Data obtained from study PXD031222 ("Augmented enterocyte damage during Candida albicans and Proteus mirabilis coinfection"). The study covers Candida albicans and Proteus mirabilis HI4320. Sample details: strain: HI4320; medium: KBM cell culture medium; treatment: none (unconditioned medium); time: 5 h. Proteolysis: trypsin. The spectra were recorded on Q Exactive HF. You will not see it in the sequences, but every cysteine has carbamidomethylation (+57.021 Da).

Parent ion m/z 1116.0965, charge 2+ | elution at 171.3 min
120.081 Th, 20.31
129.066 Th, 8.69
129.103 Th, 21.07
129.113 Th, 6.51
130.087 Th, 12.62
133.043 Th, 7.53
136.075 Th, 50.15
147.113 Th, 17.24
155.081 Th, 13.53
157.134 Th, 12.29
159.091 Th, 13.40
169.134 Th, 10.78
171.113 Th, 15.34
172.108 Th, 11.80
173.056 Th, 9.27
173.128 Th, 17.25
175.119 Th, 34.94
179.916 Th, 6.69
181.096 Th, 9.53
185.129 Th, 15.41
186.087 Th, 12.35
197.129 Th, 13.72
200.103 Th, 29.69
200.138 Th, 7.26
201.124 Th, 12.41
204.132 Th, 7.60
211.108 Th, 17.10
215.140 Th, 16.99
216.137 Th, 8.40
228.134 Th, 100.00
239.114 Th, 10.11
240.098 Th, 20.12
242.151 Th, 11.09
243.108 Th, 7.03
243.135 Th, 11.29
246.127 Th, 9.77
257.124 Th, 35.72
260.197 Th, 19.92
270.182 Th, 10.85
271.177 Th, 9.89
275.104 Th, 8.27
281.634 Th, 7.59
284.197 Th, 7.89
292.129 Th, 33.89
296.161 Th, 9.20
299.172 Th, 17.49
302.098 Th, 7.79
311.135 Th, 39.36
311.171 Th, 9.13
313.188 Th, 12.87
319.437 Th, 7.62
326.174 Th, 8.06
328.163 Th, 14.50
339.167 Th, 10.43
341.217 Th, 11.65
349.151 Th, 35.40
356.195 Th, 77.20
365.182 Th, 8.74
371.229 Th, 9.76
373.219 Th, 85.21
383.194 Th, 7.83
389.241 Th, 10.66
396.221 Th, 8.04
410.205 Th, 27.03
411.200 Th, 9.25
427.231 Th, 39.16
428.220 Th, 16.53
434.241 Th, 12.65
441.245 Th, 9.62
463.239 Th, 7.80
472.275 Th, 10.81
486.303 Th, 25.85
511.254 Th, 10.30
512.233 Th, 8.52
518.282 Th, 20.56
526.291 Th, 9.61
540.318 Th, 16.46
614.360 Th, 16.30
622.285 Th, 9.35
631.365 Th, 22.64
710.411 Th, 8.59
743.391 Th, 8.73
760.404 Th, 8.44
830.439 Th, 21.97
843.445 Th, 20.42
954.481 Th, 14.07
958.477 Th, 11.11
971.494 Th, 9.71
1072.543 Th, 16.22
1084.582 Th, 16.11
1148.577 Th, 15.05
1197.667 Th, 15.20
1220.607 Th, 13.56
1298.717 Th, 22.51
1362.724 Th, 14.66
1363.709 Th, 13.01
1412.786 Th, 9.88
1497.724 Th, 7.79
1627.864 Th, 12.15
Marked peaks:
  228.13 b2
  356.20 b3
  427.23 b4
  410.21 b4-NH3
  631.37 y5
  1298.72 y11-CH4SO
  129.10 y1-H2O
  518.28 y4
  843.45 y7-CH4SO
  260.20 y2
  147.11 y1
  211.11 b2-NH3
  540.32 b5
  1197.67 y10-CH4SO
  1148.58 y9
  1362.72 y11
  328.16 int. QQA
  313.19 int. QAL
  130.09 y1-NH3
  389.24 y3
  339.17 b3-NH3
  371.23 y3-H2O
  441.25 int. QQAL
  743.39 y6-NH3
  760.40 y6
  200.14 a2
Sequences that fit: {"VQQALDTITLLQM(ox)EIEELK": "99%"}
Molecular formula: C97H167N23O34S
Calculated mass: 2230.1767 Da
Error: +0.8 ppm
Bonds covered: 12 of 18
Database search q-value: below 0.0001
Protein: Cell division protein ZapB (zapB, B4F168)
Position in protein: 13-31
Organism: Proteus mirabilis